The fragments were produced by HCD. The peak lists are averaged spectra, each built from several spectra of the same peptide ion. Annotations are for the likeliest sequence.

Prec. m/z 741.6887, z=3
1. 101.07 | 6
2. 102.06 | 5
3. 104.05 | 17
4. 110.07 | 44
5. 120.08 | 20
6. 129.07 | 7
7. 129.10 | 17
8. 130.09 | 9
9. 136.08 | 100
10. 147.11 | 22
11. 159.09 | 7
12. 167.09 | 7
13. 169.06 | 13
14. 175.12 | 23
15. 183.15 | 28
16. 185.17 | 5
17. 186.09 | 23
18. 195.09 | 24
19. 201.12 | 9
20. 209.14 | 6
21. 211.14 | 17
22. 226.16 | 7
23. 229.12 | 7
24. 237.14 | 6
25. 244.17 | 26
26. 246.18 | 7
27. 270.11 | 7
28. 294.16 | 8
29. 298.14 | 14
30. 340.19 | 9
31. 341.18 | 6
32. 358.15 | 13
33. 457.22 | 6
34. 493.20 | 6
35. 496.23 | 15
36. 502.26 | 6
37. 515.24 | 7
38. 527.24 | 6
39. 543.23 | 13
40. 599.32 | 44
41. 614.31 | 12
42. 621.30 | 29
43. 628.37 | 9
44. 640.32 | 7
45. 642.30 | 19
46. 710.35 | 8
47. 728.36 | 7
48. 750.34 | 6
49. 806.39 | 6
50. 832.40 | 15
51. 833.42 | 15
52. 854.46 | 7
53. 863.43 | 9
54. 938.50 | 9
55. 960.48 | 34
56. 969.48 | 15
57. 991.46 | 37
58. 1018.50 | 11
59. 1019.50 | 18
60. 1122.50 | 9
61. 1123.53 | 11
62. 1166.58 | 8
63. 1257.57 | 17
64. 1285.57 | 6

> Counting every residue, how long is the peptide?
20 amino acid residues.

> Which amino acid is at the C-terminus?
K = lysine.

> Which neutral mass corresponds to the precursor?
The m/z less the proton mass (1.00728), all multiplied by 3, is 2222.044 Da.

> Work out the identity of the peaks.
147.11 → y1 +K
244.17 → y2 +P
502.26 → y5 +GSN
599.32 → y6 +P
750.34 → y7 +E(na)
863.43 → y8 +L
960.48 → y9 +P
1123.53 → y10 +Y
1019.50 → y18(2+)
186.09 → b2 +GQ
543.23 → b5 +YGH
642.30 → b6 +V
854.46 → b8 +VI
969.48 → b9 +D
129.10 → y1-H2O
130.09 → y1-NH3
226.16 → y2-H2O
341.18 → y3-NH3
832.40 → y15-NH3(2+)
169.06 → b2-NH3
728.36 → b13-H2O(2+)
515.24 → a5
614.31 → a6
167.09 → int GH-CO
183.15 → int PL-CO
195.09 → int GH
201.12 → int ID-CO
209.14 → int HV-CO
211.14 → int PL
229.12 → int ID
237.14 → int HV
294.16 → int GHV
358.15 → int YGH
457.22 → int YGHV
101.07 → imm. Q
104.05 → imm. M
110.07 → imm. H
136.08 → imm. Y

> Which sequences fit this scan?
GQYGHVVIDMYPLEPGSNPK and a sodium ion in place of a proton (+21.982 Da), position not fixed by the fragments
Confidence: confident

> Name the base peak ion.
For m/z 136.08, the assignment is imm. Y: the immonium ion of tyrosine.